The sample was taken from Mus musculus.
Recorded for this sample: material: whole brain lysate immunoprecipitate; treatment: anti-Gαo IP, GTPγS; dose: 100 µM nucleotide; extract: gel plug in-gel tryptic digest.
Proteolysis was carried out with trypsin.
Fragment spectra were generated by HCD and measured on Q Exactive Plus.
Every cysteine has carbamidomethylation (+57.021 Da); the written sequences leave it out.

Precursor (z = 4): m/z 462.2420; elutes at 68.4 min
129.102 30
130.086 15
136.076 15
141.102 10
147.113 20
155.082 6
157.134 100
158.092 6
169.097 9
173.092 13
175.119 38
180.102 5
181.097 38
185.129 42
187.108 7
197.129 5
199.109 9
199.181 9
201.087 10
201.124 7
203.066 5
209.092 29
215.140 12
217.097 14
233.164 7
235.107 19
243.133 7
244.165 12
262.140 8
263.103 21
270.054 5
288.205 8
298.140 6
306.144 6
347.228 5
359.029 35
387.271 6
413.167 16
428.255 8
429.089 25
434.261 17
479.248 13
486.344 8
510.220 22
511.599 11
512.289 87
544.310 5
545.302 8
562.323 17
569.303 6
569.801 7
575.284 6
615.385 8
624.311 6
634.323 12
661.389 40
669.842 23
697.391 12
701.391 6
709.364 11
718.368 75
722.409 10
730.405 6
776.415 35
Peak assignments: {"y1 +R": 175.119, "y2 +L": 288.205, "y3 +V": 387.271, "y4 +V": 486.344, "y5 +E": 615.385, "y6 +D": 730.405, "y8²⁺ +HR": 512.289, "y9²⁺ +D": 569.801, "y10²⁺ +E": 634.323, "y11²⁺ +A": 669.842, "y12²⁺ +P": 718.368, "y12³⁺": 479.248, "y13³⁺ +P": 511.599, "b2 +AL": 185.129, "y1-NH3": 158.092, "y12-H2O²⁺": 709.364, "a2": 157.134, "internal PA-CO": 141.102, "internal PA": 169.097, "internal AE-CO": 173.092, "internal AE": 201.087, "internal LE-CO": 215.140, "internal LE": 243.133, "internal PAE": 298.140, "internal PAED": 413.167, "internal PPAED": 510.220}
Proposed sequence: ALEPPAEDHRDEVVLR
Match probability: 99%
Mods: none; Neutral mass: 1844.939 Da; Residues whose order the peaks leave open: A1-L2, H9-R10